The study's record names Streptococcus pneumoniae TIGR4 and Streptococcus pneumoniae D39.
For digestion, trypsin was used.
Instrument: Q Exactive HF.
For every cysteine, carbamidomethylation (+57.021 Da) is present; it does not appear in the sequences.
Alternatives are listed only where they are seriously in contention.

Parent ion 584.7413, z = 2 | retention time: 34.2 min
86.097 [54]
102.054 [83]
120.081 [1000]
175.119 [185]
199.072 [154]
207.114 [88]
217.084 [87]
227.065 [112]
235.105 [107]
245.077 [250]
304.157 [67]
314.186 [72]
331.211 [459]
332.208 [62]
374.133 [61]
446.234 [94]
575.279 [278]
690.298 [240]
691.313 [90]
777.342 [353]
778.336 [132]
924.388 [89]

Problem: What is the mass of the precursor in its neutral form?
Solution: Multiplying (m/z − 1.00728) by 2 gives a neutral mass of 1167.468 Da.

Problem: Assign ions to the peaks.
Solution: 102.05 -> a_1 | 120.08 -> imm F | 175.12 -> y_1 | 217.08 -> a_2 | 227.07 -> b_2-H2O | 245.08 -> b_2 | 314.19 -> y_3-NH3 | 331.21 -> y_3 | 374.13 -> b_3-H2O | 446.23 -> y_4 | 575.28 -> y_5 | 690.30 -> y_6 | 777.34 -> y_7 | 924.39 -> y_8

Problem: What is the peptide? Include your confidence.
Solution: EDFSDEDGVR, very strong

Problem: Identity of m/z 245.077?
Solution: m/z 245.077 represents b_2, namely the first 2 residues (ED), charge 1+.

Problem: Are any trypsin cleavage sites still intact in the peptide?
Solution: Missed cleavages: none.

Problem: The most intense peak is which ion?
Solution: The ion at m/z 120.081 is imm F, corresponding to the immonium ion of phenylalanine.